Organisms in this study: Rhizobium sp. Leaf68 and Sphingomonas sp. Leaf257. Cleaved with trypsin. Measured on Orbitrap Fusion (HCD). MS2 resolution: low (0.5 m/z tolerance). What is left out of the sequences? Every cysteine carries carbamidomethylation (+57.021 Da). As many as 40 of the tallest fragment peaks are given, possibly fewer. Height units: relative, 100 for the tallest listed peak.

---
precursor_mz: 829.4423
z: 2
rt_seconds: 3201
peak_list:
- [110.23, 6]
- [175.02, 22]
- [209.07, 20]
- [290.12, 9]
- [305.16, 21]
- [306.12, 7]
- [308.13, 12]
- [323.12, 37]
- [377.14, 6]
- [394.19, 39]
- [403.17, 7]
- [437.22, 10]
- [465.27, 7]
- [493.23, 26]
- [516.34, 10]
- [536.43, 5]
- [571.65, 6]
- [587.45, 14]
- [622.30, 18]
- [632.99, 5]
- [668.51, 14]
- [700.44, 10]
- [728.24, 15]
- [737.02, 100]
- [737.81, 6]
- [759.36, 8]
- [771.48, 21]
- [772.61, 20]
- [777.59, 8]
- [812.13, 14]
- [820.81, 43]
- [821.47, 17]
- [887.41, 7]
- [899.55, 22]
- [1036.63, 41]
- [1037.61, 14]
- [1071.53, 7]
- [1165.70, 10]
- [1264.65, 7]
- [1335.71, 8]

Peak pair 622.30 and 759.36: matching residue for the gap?
Between the peaks lies a gap of 137.06, matching histidine (H), for which the residue mass is 137.06.

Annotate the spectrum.
y1 at 175.02 | y2 at 290.12 | y3 at 403.17 | y4 at 516.34 | y5 at 587.45 | y6 at 700.44 | y7 at 771.48 | y8 at 899.55 | y9 at 1036.63 | y10 at 1165.70 | y11 at 1264.65 | y11^2 at 632.99 | y12 at 1335.71 | y12^2 at 668.51 | y13^2 at 737.02 | b3 at 323.12 | b4 at 394.19 | b5 at 493.23 | b6 at 622.30 | b7 at 759.36 | b8 at 887.41 | b10 at 1071.53 | b10^2 at 536.43 | b3-H2O at 305.16 | b4-NH3 at 377.14 | a5 at 465.27 | precursor-H2O^2 at 820.81 | imm. H at 110.23 | y9 isotope at 1037.61

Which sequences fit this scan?
NAHAVEHQALALIDR [confident, 99%]

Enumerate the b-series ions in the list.
b3, b4, b5, b6, b7, b8 and b10.